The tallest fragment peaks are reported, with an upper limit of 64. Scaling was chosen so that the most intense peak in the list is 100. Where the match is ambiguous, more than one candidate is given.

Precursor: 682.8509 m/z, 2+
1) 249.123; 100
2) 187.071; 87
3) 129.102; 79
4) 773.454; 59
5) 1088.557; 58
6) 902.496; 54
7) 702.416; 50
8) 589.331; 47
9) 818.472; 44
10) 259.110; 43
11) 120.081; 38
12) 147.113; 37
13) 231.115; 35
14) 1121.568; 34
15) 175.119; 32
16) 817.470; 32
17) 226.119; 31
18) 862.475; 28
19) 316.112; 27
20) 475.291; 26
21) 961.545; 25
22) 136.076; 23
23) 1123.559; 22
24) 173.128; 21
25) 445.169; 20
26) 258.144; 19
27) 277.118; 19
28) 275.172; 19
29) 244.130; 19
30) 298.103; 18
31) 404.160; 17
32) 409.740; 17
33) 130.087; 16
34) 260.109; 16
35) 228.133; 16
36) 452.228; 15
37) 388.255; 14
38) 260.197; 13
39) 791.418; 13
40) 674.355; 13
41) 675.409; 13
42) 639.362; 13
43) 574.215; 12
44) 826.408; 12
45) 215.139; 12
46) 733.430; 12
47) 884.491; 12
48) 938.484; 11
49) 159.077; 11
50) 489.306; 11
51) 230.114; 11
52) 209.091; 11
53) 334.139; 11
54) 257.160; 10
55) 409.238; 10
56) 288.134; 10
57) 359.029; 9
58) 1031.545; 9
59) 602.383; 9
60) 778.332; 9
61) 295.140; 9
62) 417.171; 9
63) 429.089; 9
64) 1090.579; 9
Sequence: DKC(+57.02)VEMLSAALK
Confidence: 99%
Precursor error: +2.4 ppm; Intensity explained: 21%; Cleavages seen: 8 of 11; Species: Homo sapiens; Measured neutral mass: 1363.687 Da
Matched peaks: 129.102 is y1-H2O; 147.113 is y1; 1121.568 is y10; 226.119 is b2-H2O; 862.475 is y8; 961.545 is y9; 244.130 is b2; 404.160 is b3; 130.087 is y1-NH3; 260.197 is y2; 733.430 is y7; 489.306 is y5; 602.383 is y6
Apparently also in the isolation window: EFGEEALNSLQK/2 at m/z 682.84, with 275.172 is y2; 277.118 is b2; 334.139 is b3; 388.255 is y3; 475.291 is y4; 589.331 is y5; 702.416 is y6; 773.454 is y7; 902.496 is y8; 1031.545 is y9; 1088.557 is y10

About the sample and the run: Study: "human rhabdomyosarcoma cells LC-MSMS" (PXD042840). Sample species: Homo sapiens. Experimental condition: run type: blank. Digestion was done with trypsin. Instrument: Q Exactive HF, HCD.